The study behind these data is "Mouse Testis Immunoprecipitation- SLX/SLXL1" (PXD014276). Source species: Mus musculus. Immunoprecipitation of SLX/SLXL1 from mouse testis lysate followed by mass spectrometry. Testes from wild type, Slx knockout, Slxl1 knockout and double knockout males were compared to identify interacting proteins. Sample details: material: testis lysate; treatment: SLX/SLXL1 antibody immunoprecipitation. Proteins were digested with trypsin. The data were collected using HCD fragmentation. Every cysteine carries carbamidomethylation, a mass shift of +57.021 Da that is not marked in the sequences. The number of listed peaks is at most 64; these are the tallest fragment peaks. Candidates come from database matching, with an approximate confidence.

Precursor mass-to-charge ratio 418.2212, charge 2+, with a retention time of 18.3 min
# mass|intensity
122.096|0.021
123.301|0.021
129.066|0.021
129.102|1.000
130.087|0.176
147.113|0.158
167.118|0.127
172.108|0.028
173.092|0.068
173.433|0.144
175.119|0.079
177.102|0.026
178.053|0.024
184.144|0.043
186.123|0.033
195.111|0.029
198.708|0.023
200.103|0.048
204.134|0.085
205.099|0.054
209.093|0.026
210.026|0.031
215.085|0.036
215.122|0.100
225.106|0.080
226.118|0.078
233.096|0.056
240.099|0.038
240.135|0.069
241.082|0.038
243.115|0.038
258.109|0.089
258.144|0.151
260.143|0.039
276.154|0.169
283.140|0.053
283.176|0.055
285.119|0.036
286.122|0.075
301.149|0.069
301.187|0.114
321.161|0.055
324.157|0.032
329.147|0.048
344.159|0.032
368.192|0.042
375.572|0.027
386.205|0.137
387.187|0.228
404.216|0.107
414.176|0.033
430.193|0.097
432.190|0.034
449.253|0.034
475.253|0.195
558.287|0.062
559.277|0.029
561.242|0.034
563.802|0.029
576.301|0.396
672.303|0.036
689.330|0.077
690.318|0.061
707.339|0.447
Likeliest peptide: KMTAQEK
How sure: 99%
PTMs: none
Elemental formula: C34H62N10O12S
Calculated mass: 834.4269 Da
Explained intensity: 71%
Cleavages seen: 6 of 6
From protein: Coiled-coil domain-containing protein 13 (Ccdc13, D3YV10)
Measured neutral mass: 834.428 Da
Ions assigned: 129.102: y_1-H2O; 130.087: y_1-NH3; 147.113: y_1; 172.108: internal AQ-CO; 173.092: internal TA; 200.103: internal AQ; 205.099: internal MT-CO; 215.085: internal MT-H2O; 233.096: internal MT; 240.099: internal QE-H2O; 243.115: b_2-NH3; 258.109: internal QE; 258.144: y_2-H2O; 260.143: b_2; 276.154: y_2; 283.140: internal TAQ-H2O; 301.149: internal TAQ; 329.147: internal AQE; 386.205: y_3-H2O; 387.187: y_3-NH3; 404.216: y_3; 430.193: internal TAQE; 432.190: internal MTAQ; 475.253: y_4; 558.287: y_5-H2O; 559.277: y_5-NH3; 576.301: y_5; 672.303: b_6-NH3; 689.330: b_6; 690.318: y_6-NH3; 707.339: y_6